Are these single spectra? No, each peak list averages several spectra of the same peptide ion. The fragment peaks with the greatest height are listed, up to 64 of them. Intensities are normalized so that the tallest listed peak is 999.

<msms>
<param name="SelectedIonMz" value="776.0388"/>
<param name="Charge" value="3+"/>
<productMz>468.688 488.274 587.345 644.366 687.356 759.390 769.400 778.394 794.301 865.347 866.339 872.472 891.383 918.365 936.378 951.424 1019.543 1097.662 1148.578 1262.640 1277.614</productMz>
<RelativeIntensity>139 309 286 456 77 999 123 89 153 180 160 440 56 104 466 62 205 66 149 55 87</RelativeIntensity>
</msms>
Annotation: 488.274 = y4, 587.345 = y5, 644.366 = y6, 759.390 = y7, 872.472 = y8, 1019.543 = y9, 1148.578 = y10, 1277.614 = y11, 794.301 = b8, 865.347 = b9, 936.378 = b10, 918.365 = b10-H2O, 866.339 = b9 iso1
Rank 1: FAC(+57.02)GGATEAALEEFLDGVDVVR
Match probability: 99%
Mods: carbamidomethylation on C3
Elemental formula: C101H156N26O35S
Calculated mass: 2325.0947 Da
Matched intensity: 86%
Bonds covered: 11 of 21
Order not fixed by the main ion series: F1-E8, D19-R22

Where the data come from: The sample originates from Zea mays. Fragmentation method: CID.